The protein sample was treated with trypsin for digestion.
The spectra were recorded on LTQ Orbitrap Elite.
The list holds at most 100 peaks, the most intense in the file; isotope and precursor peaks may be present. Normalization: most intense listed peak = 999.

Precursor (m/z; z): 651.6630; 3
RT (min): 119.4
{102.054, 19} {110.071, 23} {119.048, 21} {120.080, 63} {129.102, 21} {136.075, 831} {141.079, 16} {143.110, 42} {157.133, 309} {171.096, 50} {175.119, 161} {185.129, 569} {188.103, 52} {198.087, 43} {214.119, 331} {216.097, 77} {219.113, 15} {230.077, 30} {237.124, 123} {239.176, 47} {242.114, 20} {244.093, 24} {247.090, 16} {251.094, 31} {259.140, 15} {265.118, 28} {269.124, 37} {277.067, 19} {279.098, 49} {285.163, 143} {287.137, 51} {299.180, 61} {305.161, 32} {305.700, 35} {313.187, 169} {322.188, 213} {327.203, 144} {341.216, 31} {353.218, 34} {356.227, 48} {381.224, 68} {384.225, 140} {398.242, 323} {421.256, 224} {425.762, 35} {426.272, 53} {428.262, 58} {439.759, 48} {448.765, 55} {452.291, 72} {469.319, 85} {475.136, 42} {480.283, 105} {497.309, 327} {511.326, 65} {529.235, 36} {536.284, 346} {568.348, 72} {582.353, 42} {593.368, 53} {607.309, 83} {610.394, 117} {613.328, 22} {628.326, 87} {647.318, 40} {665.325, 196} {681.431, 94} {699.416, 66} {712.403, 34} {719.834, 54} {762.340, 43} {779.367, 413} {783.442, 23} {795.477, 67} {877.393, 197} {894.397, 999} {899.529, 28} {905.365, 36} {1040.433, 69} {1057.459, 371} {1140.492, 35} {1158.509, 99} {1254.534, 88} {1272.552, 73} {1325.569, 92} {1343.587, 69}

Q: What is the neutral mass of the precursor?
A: Neutral mass: 1951.967 Da; formula: (m/z − 1.00728) × 3.

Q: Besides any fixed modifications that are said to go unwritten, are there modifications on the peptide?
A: Negative.

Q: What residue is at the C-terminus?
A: Arginine (R)

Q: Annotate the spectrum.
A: imm. E at 102.054; imm. F at 120.080; imm. Y at 136.075; a2+ at 157.133; y1+ at 175.119; b2+ at 185.129; internal NT-CO at 188.103; internal NT-H2O at 198.087; internal VN at 214.119; internal NT at 216.097; internal DN at 230.077; internal TY-CO at 237.124; internal NE at 244.093; internal TY at 265.118; internal ANT-H2O at 269.124; internal YD at 279.098; internal ANT at 287.137; y2-NH3+ at 305.161; internal VNV at 313.187; y2+ at 322.188; internal NVL at 327.203; internal AVNV at 384.225; b4+ at 398.242; y3+ at 421.256; internal VNVL at 426.272; b5-NH3+ at 480.283; b5+ at 497.309; y8++ at 529.235; y4+ at 536.284; b6-NH3+ at 593.368; b6+ at 610.394; y5-H2O+ at 647.318; y5+ at 665.325; b7+ at 681.431; y12-H2O++ at 719.834; y6-NH3+ at 762.340; y6+ at 779.367; b8+ at 795.477; y7+ at 894.397; y8-NH3+ at 1040.433; y8+ at 1057.459; y9-H2O+ at 1140.492; y9+ at 1158.509; y10-H2O+ at 1254.534; y10+ at 1272.552; y11-H2O+ at 1325.569; y11+ at 1343.587

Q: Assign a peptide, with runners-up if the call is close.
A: LAVNVLANTYDNEDVFR, very high

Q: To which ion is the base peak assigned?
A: The peak at m/z 894.397 is the ion y7+, which here means the last 7 residues (DNEDVFR), charge 1+.

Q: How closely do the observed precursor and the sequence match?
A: Calc. m/z 651.6619, error +1.6 ppm.

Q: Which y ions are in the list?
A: y1, y2, y3, y4, y5, y6, y7, y8, y9, y10 and y11.

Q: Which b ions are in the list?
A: b2, b4, b5, b6, b7 and b8.